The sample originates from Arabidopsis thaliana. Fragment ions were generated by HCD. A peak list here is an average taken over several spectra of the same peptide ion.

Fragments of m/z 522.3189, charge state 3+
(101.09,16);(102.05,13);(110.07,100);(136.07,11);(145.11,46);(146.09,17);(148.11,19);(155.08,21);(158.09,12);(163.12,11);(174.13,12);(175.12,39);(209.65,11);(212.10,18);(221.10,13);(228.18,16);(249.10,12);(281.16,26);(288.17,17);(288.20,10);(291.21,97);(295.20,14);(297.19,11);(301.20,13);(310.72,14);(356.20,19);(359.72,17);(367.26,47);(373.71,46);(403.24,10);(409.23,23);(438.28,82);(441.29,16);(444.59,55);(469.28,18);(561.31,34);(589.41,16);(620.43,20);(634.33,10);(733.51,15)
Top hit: [+144.1021]-GPGLFTDIGK[+144.1021]K[+144.1021]
Probability correct: 99%
Other candidates: none close
Monoisotopic mass: 1563.9350 Da
Share of listed intensity explained: 30%
Backbone bonds with an ion: 5 of 10
Organism: Arabidopsis thaliana
Matched peaks: 291.21 is y1 +K[+144.1021]; 620.43 is y3 +GK[+144.1021]; 310.72 is y3²⁺; 733.51 is y4 +I; 367.26 is y4²⁺; 356.20 is b3 +[+144.1021]-GPG; 469.28 is b4 +L; 174.13 is a1; 441.29 is a4; 145.11 is whole tag